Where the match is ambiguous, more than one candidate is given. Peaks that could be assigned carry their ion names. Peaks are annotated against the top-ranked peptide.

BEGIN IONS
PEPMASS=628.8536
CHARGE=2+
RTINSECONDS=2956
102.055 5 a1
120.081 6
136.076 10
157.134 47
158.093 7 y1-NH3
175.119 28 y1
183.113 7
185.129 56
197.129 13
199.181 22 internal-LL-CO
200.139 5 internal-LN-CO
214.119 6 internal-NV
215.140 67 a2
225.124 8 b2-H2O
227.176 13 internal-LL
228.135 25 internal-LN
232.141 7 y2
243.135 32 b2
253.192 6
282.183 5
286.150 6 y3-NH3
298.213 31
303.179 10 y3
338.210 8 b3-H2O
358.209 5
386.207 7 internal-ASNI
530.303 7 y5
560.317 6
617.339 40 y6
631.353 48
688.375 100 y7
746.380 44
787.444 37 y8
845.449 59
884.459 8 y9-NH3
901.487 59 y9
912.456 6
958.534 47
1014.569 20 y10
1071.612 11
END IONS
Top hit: ELLNVASNIAGR [0.99]
Modifications: none
Theoretical neutral mass: 1255.6884 Da
Precursor error: +3.3 ppm
Explained intensity: 56%
Cleavages seen: 9 of 11
Order not shown by the fragments: E1-L2, N8-I9
Likely interfering peptide: AIIIVDAANTVR [z=2] - 185.129 = b2, 298.213 = b3, 560.317 = y5, 631.353 = y6, 746.380 = y7, 845.449 = y8, 958.534 = y9, 1071.612 = y10

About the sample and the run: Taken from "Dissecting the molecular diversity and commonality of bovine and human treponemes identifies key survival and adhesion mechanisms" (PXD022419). Sample details: material: cell pellet. The peptides come from proteins digested with trypsin. Instrument of acquisition: Q Exactive.